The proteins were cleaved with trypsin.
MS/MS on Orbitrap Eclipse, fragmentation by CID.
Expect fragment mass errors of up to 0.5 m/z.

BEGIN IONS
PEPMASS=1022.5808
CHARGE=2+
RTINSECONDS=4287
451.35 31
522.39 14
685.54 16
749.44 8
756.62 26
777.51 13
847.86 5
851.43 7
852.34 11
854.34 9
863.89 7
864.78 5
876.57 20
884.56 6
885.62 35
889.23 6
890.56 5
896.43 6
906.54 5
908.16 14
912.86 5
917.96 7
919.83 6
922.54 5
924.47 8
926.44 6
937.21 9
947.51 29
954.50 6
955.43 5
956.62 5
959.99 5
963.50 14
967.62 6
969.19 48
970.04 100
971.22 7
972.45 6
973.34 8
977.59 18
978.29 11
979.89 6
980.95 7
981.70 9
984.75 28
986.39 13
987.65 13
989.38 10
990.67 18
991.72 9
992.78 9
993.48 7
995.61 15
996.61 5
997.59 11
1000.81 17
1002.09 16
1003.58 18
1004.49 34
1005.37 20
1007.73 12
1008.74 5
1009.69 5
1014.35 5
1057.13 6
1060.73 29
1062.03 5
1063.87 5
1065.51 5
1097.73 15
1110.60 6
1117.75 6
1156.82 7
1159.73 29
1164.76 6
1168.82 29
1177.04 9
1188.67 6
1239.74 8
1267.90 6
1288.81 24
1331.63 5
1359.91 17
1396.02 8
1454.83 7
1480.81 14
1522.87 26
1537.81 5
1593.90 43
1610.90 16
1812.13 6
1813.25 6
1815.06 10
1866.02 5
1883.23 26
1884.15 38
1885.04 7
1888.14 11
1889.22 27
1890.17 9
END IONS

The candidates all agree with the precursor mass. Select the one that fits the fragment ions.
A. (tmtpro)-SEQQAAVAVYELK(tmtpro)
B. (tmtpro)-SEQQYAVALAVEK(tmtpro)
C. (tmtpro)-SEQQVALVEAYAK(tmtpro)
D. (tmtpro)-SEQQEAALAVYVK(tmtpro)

Candidate C.

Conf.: very high
What each peak is:
  451.35 y1
  522.39 y2
  685.54 y3
  749.44 a4
  756.62 y4
  777.51 b4
  876.57 b5
  885.62 y5
  947.51 b6
  967.62 y6-NH3
  984.75 y6
  1060.73 b7
  1097.73 y7
  1159.73 b8
  1168.82 y8
  1267.90 y9
  1288.81 b9
  1359.91 b10
  1396.02 y10
  1522.87 b11
  1593.90 b12